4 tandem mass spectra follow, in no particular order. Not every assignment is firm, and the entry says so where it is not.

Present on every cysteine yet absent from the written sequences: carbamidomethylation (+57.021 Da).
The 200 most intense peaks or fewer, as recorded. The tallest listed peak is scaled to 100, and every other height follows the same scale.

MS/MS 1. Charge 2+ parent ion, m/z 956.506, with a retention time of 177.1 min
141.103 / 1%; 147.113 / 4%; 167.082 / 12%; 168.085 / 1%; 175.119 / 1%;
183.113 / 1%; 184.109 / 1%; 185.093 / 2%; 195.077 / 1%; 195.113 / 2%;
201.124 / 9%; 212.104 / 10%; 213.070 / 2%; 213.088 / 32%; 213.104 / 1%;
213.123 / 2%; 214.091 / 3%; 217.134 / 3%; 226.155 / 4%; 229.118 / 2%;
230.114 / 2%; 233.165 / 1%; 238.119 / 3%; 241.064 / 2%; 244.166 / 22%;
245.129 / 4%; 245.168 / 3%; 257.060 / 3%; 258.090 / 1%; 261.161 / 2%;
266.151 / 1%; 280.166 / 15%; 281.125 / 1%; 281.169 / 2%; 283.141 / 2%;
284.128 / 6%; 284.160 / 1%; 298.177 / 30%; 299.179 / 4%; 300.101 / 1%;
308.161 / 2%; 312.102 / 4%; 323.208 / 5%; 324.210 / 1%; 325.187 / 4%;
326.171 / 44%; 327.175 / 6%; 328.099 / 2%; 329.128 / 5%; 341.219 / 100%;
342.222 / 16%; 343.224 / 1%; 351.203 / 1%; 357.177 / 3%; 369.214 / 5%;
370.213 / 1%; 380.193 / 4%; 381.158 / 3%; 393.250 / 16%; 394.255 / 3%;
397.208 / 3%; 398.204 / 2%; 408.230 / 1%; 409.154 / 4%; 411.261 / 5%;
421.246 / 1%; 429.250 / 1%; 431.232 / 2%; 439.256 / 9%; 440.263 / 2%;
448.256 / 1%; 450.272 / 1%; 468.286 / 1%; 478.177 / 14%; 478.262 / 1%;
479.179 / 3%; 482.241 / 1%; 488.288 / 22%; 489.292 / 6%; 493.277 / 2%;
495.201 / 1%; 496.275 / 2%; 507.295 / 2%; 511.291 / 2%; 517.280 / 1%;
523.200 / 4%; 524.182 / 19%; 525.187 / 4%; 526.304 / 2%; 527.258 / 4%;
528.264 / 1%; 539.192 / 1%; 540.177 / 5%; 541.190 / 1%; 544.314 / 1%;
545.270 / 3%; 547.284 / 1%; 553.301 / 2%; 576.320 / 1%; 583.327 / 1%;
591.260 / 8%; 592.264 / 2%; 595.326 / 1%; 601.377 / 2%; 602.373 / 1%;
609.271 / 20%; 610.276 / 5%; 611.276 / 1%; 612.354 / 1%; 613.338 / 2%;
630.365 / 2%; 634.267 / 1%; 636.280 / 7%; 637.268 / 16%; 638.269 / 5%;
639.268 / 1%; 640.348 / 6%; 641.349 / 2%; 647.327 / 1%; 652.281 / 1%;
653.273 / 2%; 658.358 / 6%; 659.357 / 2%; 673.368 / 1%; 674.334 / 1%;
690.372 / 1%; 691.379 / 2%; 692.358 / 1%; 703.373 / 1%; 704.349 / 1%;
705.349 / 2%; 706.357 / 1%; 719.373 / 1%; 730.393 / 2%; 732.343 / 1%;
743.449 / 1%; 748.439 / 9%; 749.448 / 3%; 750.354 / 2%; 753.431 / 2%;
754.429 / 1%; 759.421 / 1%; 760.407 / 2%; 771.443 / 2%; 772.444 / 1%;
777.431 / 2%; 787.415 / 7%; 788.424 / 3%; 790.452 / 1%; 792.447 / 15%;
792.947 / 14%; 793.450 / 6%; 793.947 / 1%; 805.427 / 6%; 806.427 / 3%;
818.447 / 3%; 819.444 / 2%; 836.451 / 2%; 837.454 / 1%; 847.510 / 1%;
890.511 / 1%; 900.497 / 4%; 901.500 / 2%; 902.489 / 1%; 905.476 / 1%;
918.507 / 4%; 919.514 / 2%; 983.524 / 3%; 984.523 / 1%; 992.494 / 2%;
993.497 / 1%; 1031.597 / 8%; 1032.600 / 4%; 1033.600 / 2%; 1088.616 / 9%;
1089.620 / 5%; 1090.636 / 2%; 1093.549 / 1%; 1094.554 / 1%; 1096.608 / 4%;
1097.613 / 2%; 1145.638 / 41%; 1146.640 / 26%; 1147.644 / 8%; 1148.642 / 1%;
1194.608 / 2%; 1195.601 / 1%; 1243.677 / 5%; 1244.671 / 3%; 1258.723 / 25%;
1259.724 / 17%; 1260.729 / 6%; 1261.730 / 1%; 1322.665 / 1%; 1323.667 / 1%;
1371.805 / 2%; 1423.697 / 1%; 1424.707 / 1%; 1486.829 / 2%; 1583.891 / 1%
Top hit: CPAPN[+0.9840]LLGGPSVFIFPPK
How sure: 99%
Next best: nothing close
Chemical formula: C91H138N20O23S
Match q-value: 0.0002
Neutral mass: 1910.997 Da
Order taken from the database: C1-P2, P10-S11
Identified fragments:
ion	m/z
y1	147.11
y2	244.17
y3	341.22
y4	488.29
y5	601.38
y6	748.44
y7	847.51
y9	1031.60
y10	1088.62
y11	1145.64
y12	1258.72
y13	1371.81
y14	1486.83
y15	1583.89
y15(2+)	792.45
b2	258.09
b3	329.13
y2-18	226.16
y3-18	323.21
y9-18(2+)	507.30
b5-18	523.20
b5-17	524.18
b6-18	636.28
b6-17	637.27
b7-17	750.35
internal PS-18	167.08
internal PS	185.09
internal PP	195.11
internal N[+0.9840]L-28	201.12
internal GGP	212.10
internal PN[+0.9840]	213.09
internal FP-28	217.13
internal N[+0.9840]L	229.12
internal FI-28	233.17
internal FP	245.13
internal FI	261.16
internal PAP	266.15
internal PSV	284.16
internal LGGP	325.19
internal PN[+0.9840]L	326.17
internal APN[+0.9840]L	397.21
internal FIF	408.23
internal PSVF	431.23
internal PN[+0.9840]LL	439.26
internal PN[+0.9840]LLG	496.28
internal PSVFI	544.31
internal PN[+0.9840]LLGG	553.30
internal PSVFIF	691.38
internal PS-18 M+1	168.09
internal PN[+0.9840] M+1	214.09
y2 M+1	245.17
y3-18 M+1	324.21
internal PN[+0.9840]L M+1	327.18
y3 M+1	342.22
y3 M+2	343.22
internal PN[+0.9840]LL M+1	440.26
y4 M+1	489.29
b5-17 M+1	525.19
b6-17 M+1	638.27
b6-17 M+2	639.27
y6 M+1	749.45
y15(2+) M+1	792.95
y15(2+) M+2	793.45
y15(2+) M+3	793.95
y9 M+1	1032.60
y9 M+2	1033.60
y10 M+1	1089.62
y11 M+1	1146.64
y11 M+2	1147.64
y11 M+3	1148.64
y12 M+1	1259.72
y12 M+2	1260.73
y12 M+3	1261.73

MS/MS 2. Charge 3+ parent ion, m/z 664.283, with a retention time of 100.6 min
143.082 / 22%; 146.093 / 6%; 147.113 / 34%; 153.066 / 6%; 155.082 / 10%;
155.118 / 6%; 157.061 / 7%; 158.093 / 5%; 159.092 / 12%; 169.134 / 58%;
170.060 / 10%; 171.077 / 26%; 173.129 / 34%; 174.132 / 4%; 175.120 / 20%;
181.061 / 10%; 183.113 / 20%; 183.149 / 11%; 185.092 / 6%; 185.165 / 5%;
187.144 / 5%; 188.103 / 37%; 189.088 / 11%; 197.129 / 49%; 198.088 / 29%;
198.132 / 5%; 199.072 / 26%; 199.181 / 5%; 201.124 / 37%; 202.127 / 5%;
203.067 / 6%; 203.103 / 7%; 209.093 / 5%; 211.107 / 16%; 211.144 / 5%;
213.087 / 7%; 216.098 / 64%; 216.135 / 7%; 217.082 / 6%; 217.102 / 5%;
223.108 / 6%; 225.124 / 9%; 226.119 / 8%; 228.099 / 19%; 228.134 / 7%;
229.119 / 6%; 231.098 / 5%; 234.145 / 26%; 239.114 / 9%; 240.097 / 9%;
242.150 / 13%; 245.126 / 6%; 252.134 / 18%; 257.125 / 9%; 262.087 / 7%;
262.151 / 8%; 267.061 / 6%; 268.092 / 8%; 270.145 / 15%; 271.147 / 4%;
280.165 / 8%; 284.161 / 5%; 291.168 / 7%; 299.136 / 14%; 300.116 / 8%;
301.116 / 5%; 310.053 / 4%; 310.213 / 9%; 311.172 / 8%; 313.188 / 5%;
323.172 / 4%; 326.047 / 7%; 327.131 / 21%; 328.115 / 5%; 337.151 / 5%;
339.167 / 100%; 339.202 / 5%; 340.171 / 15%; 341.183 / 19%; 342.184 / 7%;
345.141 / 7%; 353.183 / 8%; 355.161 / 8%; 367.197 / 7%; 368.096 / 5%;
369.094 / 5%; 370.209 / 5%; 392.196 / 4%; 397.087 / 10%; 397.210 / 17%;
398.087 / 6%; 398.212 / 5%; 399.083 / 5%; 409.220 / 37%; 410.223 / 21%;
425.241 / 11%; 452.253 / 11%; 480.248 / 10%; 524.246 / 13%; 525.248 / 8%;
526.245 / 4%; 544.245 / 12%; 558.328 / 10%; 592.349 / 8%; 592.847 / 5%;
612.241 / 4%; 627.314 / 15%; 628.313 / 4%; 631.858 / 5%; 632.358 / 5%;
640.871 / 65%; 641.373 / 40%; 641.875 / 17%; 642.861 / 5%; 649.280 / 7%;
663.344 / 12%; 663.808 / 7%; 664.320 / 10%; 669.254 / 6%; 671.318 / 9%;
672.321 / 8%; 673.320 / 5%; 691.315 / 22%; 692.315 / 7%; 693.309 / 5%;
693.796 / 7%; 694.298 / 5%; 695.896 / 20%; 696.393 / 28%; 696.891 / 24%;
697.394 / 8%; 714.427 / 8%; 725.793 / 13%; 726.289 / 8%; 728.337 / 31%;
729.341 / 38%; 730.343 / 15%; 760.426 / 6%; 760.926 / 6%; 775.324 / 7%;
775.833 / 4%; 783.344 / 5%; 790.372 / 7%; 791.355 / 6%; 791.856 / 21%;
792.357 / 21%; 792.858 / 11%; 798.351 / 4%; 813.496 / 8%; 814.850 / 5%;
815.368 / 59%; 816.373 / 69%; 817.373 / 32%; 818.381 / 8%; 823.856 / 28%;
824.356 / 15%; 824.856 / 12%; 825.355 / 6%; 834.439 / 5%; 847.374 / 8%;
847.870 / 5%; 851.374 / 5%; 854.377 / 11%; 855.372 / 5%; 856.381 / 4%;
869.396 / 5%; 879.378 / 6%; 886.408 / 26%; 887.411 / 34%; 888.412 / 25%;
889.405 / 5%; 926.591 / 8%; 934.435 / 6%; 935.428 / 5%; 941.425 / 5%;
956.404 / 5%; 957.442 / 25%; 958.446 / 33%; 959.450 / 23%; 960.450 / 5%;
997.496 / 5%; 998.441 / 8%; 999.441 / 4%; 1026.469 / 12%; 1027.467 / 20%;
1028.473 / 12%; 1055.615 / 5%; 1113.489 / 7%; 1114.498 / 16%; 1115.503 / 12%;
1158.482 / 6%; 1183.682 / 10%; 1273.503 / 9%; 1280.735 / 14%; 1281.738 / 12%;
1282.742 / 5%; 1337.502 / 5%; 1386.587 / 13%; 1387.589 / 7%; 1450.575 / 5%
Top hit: NTEPVLDSDGSYFM[+15.9949]YSK and a sodium ion in place of a proton (+21.982 Da), position not fixed by the fragments
How sure: 90%
Next best: nothing close
Neutral mass: 1989.827 Da
Identified fragments:
ion	m/z
y1	147.11
y2	234.15
y3	397.21
y4	544.25
y5	691.32
y6	854.38
y8	998.44
y11	1337.50
y11(2+)	669.25
y12	1450.58
y12(2+)	725.79
y13(2+)	775.32
y14(2+)	823.86
b2	216.10
b3	345.14
b7	791.36
y2-18	216.14
y4-64	480.25
y5-64	627.31
y5-18(2+)	337.15
y8-64	934.44
y11-64	1273.50
y12-64	1386.59
y12-64(2+)	693.80
y14-64(2+)	791.86
y14-18(2+)	814.85
y15-18(2+)	879.38
b2-18	198.09
b2-17	199.07
b3-18	327.13
b3-17	328.12
a2	188.10
internal PVL	310.21
internal PVLD[+21.9819]SD	649.28
b2 M+1	217.10
y3 M+1	398.21
y5-64 M+1	628.31
y5 M+1	692.32
y12-64(2+) M+1	694.30
y12(2+) M+1	726.29
y14-64(2+) M+1	792.36
y14-64(2+) M+2	792.86
y14(2+) M+1	824.36
y14(2+) M+2	824.86
y14(2+) M+3	825.36
y6 M+1	855.37
y6 M+2	856.38
y8 M+1	999.44
y12-64 M+1	1387.59

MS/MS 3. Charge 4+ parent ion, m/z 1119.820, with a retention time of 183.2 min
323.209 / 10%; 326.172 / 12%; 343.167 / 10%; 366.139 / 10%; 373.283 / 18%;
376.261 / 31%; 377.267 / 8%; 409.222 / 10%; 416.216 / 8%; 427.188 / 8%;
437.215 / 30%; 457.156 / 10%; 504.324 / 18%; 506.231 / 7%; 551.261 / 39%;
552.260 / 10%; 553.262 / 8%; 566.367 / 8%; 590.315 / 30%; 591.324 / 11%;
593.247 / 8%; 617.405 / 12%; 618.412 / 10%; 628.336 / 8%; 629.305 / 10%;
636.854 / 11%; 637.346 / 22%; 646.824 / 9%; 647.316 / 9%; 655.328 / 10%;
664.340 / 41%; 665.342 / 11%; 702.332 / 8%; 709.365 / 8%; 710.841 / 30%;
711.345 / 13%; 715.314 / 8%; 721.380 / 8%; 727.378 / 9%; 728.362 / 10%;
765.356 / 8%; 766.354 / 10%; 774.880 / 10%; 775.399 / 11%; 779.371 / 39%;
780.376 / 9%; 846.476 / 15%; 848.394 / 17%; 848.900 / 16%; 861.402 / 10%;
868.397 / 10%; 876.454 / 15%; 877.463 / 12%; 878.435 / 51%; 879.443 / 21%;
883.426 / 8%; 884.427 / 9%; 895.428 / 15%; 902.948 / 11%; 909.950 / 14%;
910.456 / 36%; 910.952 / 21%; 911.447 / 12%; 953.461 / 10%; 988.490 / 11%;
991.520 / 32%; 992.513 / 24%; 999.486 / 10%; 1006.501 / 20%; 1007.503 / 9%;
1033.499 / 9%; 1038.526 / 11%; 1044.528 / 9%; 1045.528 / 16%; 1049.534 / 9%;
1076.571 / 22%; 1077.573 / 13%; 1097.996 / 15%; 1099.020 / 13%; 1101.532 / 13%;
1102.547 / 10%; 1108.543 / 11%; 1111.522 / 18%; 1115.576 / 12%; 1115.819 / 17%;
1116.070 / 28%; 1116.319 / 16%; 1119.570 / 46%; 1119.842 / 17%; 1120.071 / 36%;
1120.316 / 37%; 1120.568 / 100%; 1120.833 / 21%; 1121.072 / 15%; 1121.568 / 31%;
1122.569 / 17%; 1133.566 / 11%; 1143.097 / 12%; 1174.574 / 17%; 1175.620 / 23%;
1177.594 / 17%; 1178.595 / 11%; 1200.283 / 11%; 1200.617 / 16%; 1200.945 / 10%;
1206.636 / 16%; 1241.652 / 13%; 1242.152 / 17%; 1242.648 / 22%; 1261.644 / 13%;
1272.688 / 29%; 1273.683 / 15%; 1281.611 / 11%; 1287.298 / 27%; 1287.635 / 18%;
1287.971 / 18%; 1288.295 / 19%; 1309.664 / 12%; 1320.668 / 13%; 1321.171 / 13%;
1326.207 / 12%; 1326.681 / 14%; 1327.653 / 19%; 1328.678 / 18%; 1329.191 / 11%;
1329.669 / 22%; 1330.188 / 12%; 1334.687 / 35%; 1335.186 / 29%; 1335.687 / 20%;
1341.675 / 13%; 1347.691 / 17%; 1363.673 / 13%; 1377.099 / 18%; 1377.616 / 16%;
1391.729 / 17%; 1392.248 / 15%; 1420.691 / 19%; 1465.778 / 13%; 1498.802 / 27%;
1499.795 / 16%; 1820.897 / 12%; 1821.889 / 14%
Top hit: LGEHNIDVLEGNEQFINAAKIITHPNFNGN[+0.9840]TLDNDIMLIK
How sure: 60%
Next best: LGEHNIDVLEGNEQFINAAKIITHPNFN[+0.9840]GNTLDNDIMLIK [15%]; LGEHNIDVLEGNEQFINAAKIITHPN[+0.9840]FNGNTLDNDIMLIK [5%]; other [20%]
Protein: Trypsin (P00761)
Protein positions: 58-97
Neutral mass: 4475.251 Da
Identified fragments under the best match:
ion	m/z
y3	373.28
y4	504.32
y5	617.41
y7	846.48
y10	1175.62
y12	1347.69
y16(2+)	910.46
y21(2+)	1206.64
y24(2+)	1334.69
y32(3+)	1200.28
b4	437.22
b5	551.26
b6	664.34
b7	779.37
b8	878.44
b9	991.52
b11	1177.59
b13	1420.69
b13(2+)	710.84
b14(2+)	774.88
b15(2+)	848.39
b35(3+)	1287.30
y12-18	1329.67
y20-18(2+)	1133.57
y24-17(2+)	1326.21
b6-17	647.32
b8-17	861.40
b13-17(2+)	702.33
b14-17(2+)	766.35
b17-17(2+)	953.46
b18-18(2+)	988.49
b24-17(2+)	1320.67
a4	409.22
precursor-17(4+)	1115.58
b5 M+1	552.26
y5 M+1	618.41
b6 M+1	665.34
b13(2+) M+1	711.35
b7 M+1	780.38
b15(2+) M+1	848.90
b8 M+1	879.44
y16(2+) M+1	910.95
y16(2+) M+2	911.45
precursor-17(4+) M+1	1115.82
precursor-17(4+) M+2	1116.07
precursor-17(4+) M+3	1116.32
b11 M+1	1178.60
y32(3+) M+1	1200.62
y32(3+) M+2	1200.95
b35(3+) M+1	1287.64
b35(3+) M+2	1287.97
b35(3+) M+3	1288.30
b24-17(2+) M+1	1321.17
y24(2+) M+1	1335.19
y24(2+) M+2	1335.69

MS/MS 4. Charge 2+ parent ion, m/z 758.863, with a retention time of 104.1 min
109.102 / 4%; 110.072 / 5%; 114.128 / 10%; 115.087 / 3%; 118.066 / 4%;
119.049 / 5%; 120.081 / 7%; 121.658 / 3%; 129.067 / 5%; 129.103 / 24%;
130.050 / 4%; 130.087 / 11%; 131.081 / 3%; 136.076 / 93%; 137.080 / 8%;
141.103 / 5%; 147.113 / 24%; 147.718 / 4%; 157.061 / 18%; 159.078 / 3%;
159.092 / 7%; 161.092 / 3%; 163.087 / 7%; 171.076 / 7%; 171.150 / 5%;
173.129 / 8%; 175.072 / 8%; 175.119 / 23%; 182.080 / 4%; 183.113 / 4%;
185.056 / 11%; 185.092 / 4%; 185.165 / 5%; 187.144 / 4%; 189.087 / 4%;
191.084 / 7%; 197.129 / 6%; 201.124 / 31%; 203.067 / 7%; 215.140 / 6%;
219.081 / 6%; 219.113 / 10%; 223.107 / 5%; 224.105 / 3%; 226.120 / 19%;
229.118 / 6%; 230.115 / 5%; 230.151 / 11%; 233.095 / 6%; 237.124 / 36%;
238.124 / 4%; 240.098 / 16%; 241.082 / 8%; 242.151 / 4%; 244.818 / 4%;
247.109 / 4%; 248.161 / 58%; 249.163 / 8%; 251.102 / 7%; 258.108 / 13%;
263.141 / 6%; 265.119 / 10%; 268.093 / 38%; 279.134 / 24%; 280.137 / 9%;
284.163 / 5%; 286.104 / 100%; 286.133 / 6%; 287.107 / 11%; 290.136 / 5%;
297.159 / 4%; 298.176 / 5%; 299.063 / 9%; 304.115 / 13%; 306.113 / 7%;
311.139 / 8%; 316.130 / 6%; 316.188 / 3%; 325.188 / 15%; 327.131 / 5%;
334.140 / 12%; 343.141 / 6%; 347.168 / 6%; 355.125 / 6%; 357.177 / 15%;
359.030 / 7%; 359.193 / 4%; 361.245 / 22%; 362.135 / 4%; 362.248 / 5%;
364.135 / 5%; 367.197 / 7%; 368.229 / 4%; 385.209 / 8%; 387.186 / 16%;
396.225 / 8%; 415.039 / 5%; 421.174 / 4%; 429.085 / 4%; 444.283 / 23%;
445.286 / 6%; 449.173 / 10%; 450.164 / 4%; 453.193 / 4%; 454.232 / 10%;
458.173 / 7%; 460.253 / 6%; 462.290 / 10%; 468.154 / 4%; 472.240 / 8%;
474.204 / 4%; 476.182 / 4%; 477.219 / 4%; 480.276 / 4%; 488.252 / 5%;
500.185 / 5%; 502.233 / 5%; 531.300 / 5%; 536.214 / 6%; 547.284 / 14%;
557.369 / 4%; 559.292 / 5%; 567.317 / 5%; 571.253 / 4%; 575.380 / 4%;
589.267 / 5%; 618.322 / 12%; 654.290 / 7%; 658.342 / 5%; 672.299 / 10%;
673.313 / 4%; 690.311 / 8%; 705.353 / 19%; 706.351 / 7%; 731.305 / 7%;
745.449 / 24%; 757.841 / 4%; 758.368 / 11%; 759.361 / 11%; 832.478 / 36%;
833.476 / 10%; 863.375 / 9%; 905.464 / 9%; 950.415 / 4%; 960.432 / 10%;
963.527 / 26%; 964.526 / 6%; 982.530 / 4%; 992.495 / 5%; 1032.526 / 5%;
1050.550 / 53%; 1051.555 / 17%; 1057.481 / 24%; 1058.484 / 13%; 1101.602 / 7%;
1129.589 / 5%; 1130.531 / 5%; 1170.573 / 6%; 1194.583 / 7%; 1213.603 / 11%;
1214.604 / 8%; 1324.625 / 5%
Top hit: DSTYSMSSTLT[-18.0106]LTK
How sure: 35%
Next best: DSTYSMSS[-18.0106]TLTLTK [30%]; DSTYSMSST[-18.0106]LTLTK [20%]; other [15%]
Neutral mass: 1515.711 Da
Identified fragments under the best match:
ion	m/z
y1	147.11
y2	248.16
y3	361.25
y4	444.28
y5	557.37
y7	745.45
y8	832.48
y9	963.53
y10	1050.55
y11	1213.60
b2	203.07
b3	304.12
y1-18	129.10
y1-17	130.09
y2-18	230.15
b2-18	185.06
b3-18	286.10
b4-18	449.17
a2	175.07
internal ST-28	161.09
internal ST-18	171.08
internal TL-28	187.14
internal ST	189.09
internal SM-28	191.08
internal LT[-18.0106]	197.13
internal TL	215.14
internal SM	219.08
internal YS-28	223.11
internal YS-18	233.10
internal TY-28	237.12
internal TY-18	247.11
internal YS	251.10
internal TY	265.12
internal TLT[-18.0106]	298.18
internal SMS	306.11
internal STLT[-18.0106]	385.21
immonium Y	136.08
immonium Y M+1	137.08
y2 M+1	249.16
b3-18 M+1	287.11
y3 M+1	362.25
y4 M+1	445.29
y8 M+1	833.48
y9 M+1	964.53
y10 M+1	1051.56
y11 M+1	1214.60

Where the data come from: The sample was digested using trypsin. Instrument = Q Exactive HF; fragmentation = HCD.